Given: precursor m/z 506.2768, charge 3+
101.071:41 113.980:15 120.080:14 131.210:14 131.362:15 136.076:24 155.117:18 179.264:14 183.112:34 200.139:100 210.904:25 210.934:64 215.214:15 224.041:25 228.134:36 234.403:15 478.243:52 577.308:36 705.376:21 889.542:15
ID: NILTAEGLQVMATR, probability 90%
Organism: Bacillus subtilis
Neutral mass: 1515.809 Da
Order taken from the database: N1-I2, L3-L8, M11-R14
Ion assignments:
  200.14 a(2)
  478.24 y(4)
  101.07 immonium Q
  577.31 y(5)
  228.13 b(2)
  705.38 y(6)

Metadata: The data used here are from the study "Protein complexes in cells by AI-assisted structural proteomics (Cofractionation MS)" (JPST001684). organism=Bacillus subtilis subsp. subtilis str. 168. Experimental condition: strain: 168. The digest was prepared with trypsin. Source instrument: Q Exactive.